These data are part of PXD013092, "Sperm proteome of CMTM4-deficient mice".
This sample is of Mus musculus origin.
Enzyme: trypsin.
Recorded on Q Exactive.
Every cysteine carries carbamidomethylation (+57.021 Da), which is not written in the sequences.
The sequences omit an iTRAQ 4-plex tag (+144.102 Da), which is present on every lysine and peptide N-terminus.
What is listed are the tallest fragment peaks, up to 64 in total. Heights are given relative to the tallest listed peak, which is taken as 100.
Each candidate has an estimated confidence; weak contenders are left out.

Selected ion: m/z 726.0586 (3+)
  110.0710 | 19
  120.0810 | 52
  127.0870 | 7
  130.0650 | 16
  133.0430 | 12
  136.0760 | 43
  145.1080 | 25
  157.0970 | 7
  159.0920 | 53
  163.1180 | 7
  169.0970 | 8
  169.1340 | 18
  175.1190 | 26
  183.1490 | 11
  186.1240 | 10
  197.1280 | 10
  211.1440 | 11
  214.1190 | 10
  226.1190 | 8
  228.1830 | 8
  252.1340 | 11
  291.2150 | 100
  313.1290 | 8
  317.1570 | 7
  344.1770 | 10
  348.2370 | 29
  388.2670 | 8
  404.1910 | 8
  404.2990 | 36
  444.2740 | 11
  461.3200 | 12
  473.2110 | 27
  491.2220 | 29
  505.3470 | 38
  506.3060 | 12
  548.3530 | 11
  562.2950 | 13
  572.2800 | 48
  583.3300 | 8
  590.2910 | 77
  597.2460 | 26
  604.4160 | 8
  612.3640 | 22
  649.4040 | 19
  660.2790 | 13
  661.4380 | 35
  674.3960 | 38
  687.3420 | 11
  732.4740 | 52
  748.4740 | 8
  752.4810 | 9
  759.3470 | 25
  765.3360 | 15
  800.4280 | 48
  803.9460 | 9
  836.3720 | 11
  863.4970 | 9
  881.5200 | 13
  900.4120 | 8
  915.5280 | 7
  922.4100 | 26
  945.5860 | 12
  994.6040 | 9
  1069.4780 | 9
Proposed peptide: WLPAPATFPVYDPASGAK, 90%
Modified residues: only the fixed ones | Chemical formula: C99[13C]6H154N22[15N]2O26 | Calculated monoisotopic mass: 2175.1608 Da | Mass error: -3.1 ppm | Backbone bonds with an ion: 5 of 17 | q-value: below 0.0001 | From protein: Succinate-semialdehyde dehydrogenase, mitochondrial (Aldh5a1, Q8BWF0) | Location: 57-74 | Species: Mus musculus | Observed mass: 2175.154 Da
Peak labels: y1 291.2150; imm. W 159.0920; imm. F 120.0810; imm. Y 136.0760; y6 674.3960; tag ion 145.1080; b4 612.3640; y4 506.3060; b2 444.2740; b7-H2O 863.4970